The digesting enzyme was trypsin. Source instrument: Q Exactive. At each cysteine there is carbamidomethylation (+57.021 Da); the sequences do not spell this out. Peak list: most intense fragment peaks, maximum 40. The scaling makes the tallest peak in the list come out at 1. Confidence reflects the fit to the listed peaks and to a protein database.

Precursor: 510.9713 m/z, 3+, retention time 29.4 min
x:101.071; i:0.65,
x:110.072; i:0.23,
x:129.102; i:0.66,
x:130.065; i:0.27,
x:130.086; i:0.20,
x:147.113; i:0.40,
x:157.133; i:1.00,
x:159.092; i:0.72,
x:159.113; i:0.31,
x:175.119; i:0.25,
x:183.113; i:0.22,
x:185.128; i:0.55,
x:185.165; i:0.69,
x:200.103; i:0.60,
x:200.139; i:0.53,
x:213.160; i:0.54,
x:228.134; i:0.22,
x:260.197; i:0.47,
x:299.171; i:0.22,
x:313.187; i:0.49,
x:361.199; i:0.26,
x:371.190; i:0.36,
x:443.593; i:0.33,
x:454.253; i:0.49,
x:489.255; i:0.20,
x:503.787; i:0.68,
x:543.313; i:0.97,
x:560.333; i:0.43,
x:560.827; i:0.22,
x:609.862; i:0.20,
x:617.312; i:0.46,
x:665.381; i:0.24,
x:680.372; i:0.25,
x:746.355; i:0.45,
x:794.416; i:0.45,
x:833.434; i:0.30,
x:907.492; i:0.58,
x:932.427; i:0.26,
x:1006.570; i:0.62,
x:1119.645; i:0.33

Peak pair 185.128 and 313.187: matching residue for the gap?
The match is glutamine (Q): gap 128.059, residue mass 128.059.

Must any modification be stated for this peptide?
No reportable modification.

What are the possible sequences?
LAQVIVLNHPGEIK
Confidence in the match: confident

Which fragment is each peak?
157.133 a2+, 543.313 y5+, 185.165 internal VI-CO, 503.787 y9++, 129.102 y1-H2O+, 101.071 immonium Q, 1006.570 y9+, 200.103 internal AQ, 907.492 y8+, 185.128 b2+, 213.160 internal VI, 200.139 internal QV-CO, 454.253 y8++, 313.187 b3+, 260.197 y2+, 794.416 y7+, 560.333 y10++, 147.113 y1+, 1119.645 y10+, 680.372 y6+, 665.381 y12-NH3++, 110.072 immonium H, 299.171 internal AQV, 228.134 internal QV, 609.862 y11++, 130.086 y1-NH3+

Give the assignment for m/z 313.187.
m/z 313.187 represents b3+, namely the first 3 residues (LAQ), charge 1+.